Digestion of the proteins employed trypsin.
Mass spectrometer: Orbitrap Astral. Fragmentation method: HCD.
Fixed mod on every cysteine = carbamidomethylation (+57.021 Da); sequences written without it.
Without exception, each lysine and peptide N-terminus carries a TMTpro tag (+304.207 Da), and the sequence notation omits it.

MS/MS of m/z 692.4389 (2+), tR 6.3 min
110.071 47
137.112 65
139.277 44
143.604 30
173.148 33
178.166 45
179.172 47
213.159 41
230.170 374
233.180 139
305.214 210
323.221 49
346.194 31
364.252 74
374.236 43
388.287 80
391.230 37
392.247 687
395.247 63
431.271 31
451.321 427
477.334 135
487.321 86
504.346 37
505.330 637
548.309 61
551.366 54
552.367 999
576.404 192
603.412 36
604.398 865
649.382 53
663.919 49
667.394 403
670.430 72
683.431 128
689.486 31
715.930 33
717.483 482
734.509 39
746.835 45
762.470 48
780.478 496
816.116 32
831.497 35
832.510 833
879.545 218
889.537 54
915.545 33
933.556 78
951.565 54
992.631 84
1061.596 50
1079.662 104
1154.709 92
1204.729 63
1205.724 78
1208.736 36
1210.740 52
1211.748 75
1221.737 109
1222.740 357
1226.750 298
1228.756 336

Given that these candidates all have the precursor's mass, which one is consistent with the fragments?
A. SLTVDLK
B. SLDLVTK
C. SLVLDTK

C, which is SLVLDTK.

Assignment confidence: 0.99
Interpreted peaks:
451.321  y1
552.367  y2
667.394  y3
780.478  y4
879.545  y5
992.631  y6
392.247  b1
505.330  b2
604.398  b3
717.483  b4
832.510  b5
933.556  b6
649.382  y3-H2O
762.470  y4-H2O
431.271  y5-H2O++
487.321  b2-H2O
915.545  b6-H2O
364.252  a1
477.334  a2
576.404  a3
689.486  a4
683.431  precursor-H2O++
213.159  LV internal
305.214  whole tag